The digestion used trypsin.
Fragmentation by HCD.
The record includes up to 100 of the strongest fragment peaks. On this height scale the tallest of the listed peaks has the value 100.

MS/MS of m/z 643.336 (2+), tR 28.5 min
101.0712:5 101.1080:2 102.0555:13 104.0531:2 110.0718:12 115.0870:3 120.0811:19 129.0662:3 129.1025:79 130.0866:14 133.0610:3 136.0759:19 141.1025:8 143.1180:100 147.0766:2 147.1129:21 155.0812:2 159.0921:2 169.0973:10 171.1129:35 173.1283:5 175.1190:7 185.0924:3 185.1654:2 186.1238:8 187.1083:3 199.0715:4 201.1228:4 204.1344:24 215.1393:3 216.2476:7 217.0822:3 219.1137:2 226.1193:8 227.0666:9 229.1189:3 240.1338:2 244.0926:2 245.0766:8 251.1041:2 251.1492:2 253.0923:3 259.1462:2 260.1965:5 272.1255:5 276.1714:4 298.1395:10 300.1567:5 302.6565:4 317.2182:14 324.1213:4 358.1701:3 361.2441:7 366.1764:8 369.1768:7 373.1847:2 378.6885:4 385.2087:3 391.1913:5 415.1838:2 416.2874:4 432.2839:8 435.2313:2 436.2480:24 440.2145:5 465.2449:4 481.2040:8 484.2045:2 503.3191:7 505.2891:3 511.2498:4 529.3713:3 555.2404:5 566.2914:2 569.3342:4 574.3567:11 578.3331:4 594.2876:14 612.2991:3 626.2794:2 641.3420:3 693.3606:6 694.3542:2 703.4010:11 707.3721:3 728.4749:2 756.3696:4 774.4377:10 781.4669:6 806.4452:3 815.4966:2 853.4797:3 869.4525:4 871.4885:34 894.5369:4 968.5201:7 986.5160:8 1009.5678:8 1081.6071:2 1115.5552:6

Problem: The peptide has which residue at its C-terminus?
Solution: Residue: lysine (K).

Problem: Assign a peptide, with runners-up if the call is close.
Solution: GIEDPAEAAATLK - 99%

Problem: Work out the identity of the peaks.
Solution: 101.1080 = imm. K; 102.0555 = imm. E; 129.1025 = y1-H2O; 130.0866 = y1-NH3; 143.1180 = a2; 147.1129 = y1; 171.1129 = b2; 260.1965 = y2; 272.1255 = int AEA; 298.1395 = int PAE; 300.1567 = b3; 361.2441 = y3; 369.1768 = int PAEA; 415.1838 = b4; 432.2839 = y4; 436.2480 = y9^2+; 440.2145 = int PAEAA; 503.3191 = y5; 511.2498 = int PAEAAA; 574.3567 = y6; 703.4010 = y7; 774.4377 = y8; 853.4797 = y9-H2O; 871.4885 = y9; 986.5160 = y10; 1115.5552 = y11
Further peaks fit a co-eluting peptide: FKDLHDIVLGK (2+, m/z 642.87): 204.1344 = y2; 276.1714 = b2; 317.2182 = y3; 416.2874 = y4; 529.3713 = y5; 641.3420 = b5; 756.3696 = b6; 869.4525 = b7; 894.5369 = y8; 968.5201 = b8; 1009.5678 = y9; 1081.6071 = b9